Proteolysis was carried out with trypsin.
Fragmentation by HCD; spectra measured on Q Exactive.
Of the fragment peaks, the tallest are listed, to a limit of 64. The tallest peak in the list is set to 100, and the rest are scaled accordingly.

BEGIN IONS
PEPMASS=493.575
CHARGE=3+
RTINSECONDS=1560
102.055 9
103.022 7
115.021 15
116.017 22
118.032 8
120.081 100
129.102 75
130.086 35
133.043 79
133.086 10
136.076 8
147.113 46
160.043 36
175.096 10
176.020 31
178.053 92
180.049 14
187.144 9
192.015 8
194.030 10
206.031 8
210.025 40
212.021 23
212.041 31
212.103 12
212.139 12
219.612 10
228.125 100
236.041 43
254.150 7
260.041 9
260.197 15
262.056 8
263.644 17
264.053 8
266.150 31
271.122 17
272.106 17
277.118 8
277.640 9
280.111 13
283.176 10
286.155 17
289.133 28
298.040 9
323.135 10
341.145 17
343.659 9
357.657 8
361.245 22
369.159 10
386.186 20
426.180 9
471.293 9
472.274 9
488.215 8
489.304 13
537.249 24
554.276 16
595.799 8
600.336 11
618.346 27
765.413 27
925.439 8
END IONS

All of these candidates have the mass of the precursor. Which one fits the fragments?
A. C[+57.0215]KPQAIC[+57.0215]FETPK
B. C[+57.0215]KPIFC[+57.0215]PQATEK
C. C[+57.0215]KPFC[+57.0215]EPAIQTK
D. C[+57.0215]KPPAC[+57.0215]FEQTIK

D (C[+57.0215]KPPAC[+57.0215]FEQTIK).

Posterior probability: 99%
Peak identities: 120.081 [Imm-F], 133.043 [a1], 129.102 [y1-H2O], 147.113 [y1], 130.086 [y1-NH3], 266.150 [int. PPA], 289.133 [b2], 765.413 [y6], 618.346 [y5], 537.249 [b5-NH3], 361.245 [y3], 386.186 [b3], 271.122 [b2-H2O], 272.106 [b2-NH3], 554.276 [b5], 260.197 [y2], 489.304 [y4], 600.336 [y5-H2O], 369.159 [b3-NH3], 471.293 [y4-H2O], 426.180 [int. PPAC[+57.0215]], 102.055 [Imm-E], 277.640 [b5^2], 472.274 [y4-NH3], 357.657 [b6^2], 277.118 [int. FE], 925.439 [y7], 595.799 [y10^2]